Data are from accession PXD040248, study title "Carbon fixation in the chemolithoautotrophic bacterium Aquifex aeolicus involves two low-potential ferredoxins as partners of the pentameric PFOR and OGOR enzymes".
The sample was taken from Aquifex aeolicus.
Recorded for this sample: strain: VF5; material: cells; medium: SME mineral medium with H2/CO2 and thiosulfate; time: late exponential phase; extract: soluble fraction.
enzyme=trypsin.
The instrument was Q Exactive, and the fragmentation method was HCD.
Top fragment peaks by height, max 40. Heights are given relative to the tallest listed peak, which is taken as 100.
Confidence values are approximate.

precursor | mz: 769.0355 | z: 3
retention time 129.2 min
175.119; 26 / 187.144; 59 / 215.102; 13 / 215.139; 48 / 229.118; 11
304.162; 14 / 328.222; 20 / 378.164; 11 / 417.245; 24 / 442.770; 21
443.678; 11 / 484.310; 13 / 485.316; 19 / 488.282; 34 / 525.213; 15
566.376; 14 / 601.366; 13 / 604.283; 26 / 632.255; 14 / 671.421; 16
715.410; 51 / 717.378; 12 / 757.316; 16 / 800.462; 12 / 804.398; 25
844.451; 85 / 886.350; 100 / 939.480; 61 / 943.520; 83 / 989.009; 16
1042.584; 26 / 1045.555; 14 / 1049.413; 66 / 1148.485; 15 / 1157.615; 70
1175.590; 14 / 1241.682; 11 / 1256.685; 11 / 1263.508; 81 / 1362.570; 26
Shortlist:
  RYYGGC[+57.0215]EYVDVVENLAIER (0.99)
PTMs: carbamidomethylation on C6
Chemical formula: C101H153N27O33S
Calculated mass: 2304.0845 Da
Mass error: +0.1 ppm
Explained intensity: 66%
Source protein: Serine hydroxymethyltransferase (glyA, O66776)
Protein positions: 59-77
Peaks accounted for: 886.350 = b7; 844.451 = y7; 943.520 = y8; 1263.508 = b10; 1157.615 = y10; 1049.413 = b8; 715.410 = y6; 488.282 = y4; 1042.584 = y9; 175.119 = y1; 1362.570 = b11; 417.245 = y3; 1148.485 = b9; 525.213 = b8 2+; 632.255 = b10 2+; 304.162 = y2; 601.366 = y5; 215.102 = int. VD; 1256.685 = y11; 229.118 = int. VE; 443.678 = b7 2+; 378.164 = int. YVD
Probable second peptide in the scan: TIIVPMDHGVSSGPIEGIVNIR/3 at m/z 768.75, with 215.139 = b2; 328.222 = b3; 671.421 = y6; 800.462 = y7; 1241.682 = y12